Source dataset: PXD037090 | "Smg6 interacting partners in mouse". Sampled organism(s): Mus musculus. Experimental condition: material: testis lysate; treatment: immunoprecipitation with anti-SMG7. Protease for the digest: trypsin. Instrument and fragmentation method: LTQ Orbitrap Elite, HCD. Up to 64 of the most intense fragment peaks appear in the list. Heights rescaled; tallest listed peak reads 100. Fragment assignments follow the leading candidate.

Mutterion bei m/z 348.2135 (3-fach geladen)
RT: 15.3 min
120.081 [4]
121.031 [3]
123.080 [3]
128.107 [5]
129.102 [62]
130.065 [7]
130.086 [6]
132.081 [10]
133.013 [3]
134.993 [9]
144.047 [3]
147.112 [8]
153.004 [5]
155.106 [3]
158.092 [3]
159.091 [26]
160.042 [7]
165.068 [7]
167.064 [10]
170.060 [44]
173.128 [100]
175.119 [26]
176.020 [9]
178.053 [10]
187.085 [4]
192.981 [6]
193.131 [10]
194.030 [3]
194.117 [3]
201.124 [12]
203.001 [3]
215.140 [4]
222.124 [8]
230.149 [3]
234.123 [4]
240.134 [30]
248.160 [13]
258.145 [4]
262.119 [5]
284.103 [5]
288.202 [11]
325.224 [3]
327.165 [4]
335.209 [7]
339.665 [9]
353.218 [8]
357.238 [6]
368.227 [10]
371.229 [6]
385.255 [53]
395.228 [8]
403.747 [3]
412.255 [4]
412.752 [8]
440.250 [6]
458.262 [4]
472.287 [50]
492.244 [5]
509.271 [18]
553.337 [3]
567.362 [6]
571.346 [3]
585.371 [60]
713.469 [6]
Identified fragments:
mz,ion
158.092,y1-NH3
173.128,a2
175.119,y1
193.131,y3 2+
201.124,b2
230.149,int(EK-CO)
240.134,int(EK-H2O)
258.145,int(EK)
288.202,y2
353.218,int(LEK-H2O)
357.238,y6 2+
368.227,y3-NH3
371.229,int(LEK)
385.255,y3
412.752,y7-H2O 2+
440.250,b4-H2O
458.262,b4
472.287,y4
553.337,b5-H2O
567.362,y5-H2O
571.346,b5
585.371,y5
713.469,y6
Top candidate: SLEKLSPLR
Conf.: 99%
Formula: C46H83N13O14 | Calculated monoisotopic mass: 1041.6182 Da | Precursor mass error: +0.4 ppm | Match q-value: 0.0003 | Observed mass: 1041.619 Da